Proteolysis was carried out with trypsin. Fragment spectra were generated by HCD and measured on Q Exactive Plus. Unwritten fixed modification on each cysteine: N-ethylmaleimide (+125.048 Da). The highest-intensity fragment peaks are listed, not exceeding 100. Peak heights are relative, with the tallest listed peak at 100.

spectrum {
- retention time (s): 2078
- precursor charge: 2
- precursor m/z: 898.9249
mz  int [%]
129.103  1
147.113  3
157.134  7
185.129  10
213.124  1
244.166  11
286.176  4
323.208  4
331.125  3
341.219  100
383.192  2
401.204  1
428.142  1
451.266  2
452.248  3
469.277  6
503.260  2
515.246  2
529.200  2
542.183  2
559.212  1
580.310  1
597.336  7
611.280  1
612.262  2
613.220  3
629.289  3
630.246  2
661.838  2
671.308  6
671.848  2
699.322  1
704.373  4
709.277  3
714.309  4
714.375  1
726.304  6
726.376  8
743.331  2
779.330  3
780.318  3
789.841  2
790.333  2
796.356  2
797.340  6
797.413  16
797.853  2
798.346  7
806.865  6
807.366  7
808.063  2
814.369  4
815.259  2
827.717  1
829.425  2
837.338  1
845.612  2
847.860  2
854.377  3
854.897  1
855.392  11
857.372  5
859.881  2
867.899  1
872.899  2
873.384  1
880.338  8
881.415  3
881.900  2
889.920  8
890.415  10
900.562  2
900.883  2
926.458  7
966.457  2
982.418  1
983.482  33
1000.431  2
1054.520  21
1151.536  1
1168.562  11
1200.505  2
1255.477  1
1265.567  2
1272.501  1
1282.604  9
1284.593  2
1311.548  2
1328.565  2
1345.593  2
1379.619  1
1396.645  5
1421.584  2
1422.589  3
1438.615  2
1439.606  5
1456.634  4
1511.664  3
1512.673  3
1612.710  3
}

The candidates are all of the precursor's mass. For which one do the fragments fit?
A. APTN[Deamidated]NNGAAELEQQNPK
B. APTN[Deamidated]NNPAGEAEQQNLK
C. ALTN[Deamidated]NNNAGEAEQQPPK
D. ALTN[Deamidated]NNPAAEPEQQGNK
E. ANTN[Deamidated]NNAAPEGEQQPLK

Option C. b and y ions that find a matching peak: 2 for A, 1 for B, 27 for C, 12 for D and 2 for E.

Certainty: very high
Peak labels: 129.103 is y1-18 | 147.113 is y1 | 157.134 is a2 | 185.129 is b2 | 244.166 is y2 | 286.176 is b3 | 323.208 is y3-18 | 331.125 is TN[Deamidated]N internal | 341.219 is y3 | 383.192 is b4-18 | 401.204 is b4 | 451.266 is y4-18 | 452.248 is y4-17 | 469.277 is y4 | 515.246 is b5 | 580.310 is y5-17 | 597.336 is y5 | 611.280 is b6-18 | 612.262 is b6-17 | 629.289 is b6 | 726.304 is b7-17 | 726.376 is y6 | 743.331 is b7 | 796.356 is b8-18 | 797.340 is b8-17 | 797.413 is y7 | 797.853 is y15-18^2 | 798.346 is y15-17^2 | 806.865 is y15^2 | 807.366 is y15^2 iso1 | 814.369 is b8 | 854.897 is y16-17^2 | 889.920 is parent-18^2 | 890.415 is parent-17^2 | 926.458 is y8 | 966.457 is y9-17 | 982.418 is b10-18 | 983.482 is y9 | 1000.431 is b10 | 1054.520 is y10 | 1151.536 is y11-17 | 1168.562 is y11 | 1200.505 is b12 | 1265.567 is y12-17 | 1282.604 is y12 | 1311.548 is b13-17 | 1328.565 is b13 | 1379.619 is y13-17 | 1396.645 is y13 | 1438.615 is b14-18 | 1439.606 is b14-17 | 1456.634 is b14 | 1511.664 is y14 | 1512.673 is y14 iso1 | 1612.710 is y15